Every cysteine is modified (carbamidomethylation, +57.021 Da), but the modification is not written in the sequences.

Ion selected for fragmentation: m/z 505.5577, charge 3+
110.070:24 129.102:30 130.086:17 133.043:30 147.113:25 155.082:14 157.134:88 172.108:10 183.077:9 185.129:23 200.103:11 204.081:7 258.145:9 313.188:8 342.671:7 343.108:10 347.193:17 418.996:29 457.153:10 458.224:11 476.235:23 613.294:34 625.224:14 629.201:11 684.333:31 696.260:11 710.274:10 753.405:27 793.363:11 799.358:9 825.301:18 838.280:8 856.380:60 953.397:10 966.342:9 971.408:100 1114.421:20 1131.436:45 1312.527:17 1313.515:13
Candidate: ALQACN(+0.98)GDAHEAEK, 99%
Elemental formula: C60H95N19O25S; Calculated mass: 1513.6467 Da; Precursor mass error: +3.0 ppm; Matched intensity: 77%; Backbone bonds with an ion: 11 of 13; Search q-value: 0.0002; Source protein: Elongation factor Ts (tsf, A0A0B7GS02); Neutral mass: 1513.651 Da
Fragment annotation: 147.113 -> y1 +K, 347.193 -> y3 +AE, 476.235 -> y4 +E, 613.294 -> y5 +H, 684.333 -> y6 +A, 342.671 -> y6(2+), 799.358 -> y7 +D, 856.380 -> y8 +G, 971.408 -> y9 +N(+0.98), 1131.436 -> y10 +C, 185.129 -> b2 +AL, 313.188 -> b3 +Q, 129.102 -> y1-H2O, 130.086 -> y1-NH3, 258.145 -> y2-H2O, 458.224 -> y4-H2O, 953.397 -> y9-H2O, 1114.421 -> y10-NH3, 1312.527 -> y12-H2O, 1313.515 -> y12-NH3, 157.134 -> a2, 172.108 -> internal QA-CO, 200.103 -> internal QA, 110.070 -> Imm-H, 133.043 -> Imm-C(cam)

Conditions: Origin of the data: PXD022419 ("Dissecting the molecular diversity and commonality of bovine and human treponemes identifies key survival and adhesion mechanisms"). Experimental condition: organism: Treponema phagedenis; material: cell pellet. enzyme=trypsin. Tandem mass spectra were obtained on Q Exactive.